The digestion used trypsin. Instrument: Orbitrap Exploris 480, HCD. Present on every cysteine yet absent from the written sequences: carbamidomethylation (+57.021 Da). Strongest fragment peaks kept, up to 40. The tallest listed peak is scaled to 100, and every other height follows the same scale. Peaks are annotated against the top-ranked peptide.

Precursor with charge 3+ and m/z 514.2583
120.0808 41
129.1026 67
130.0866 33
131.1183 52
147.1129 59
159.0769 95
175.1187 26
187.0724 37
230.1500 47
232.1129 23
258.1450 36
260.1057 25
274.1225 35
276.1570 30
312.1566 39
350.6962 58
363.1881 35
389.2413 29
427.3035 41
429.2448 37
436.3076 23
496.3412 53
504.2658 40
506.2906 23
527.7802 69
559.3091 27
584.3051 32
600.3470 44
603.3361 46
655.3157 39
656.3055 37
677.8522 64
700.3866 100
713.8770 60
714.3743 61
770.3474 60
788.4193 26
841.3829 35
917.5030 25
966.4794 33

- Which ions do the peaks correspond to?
  y(1) +K at 147.1129 | y(2) +E at 276.1570 | y(3) +L at 389.2413 | y(4) +D at 504.2658 | y(5) +V at 603.3361 | y(6) +P at 700.3866 | y(6)++ at 350.6962 | y(12)++ at 677.8522 | b(2) +DA at 187.0724 | b(6) at 656.3055 | b(7) +N at 770.3474 | b(8) +A at 841.3829 | y(1)-H2O at 129.1026 | y(1)-NH3 at 130.0866 | y(2)-H2O at 258.1450 | a(2) at 159.0769 | internal-PVD at 312.1566 | internal-PRTDNA at 655.3157

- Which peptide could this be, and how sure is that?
  DAPRTDNAPVDLEK (secure)

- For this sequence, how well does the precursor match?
  By calculation the m/z is 514.2582, which means an error of +0.1 ppm.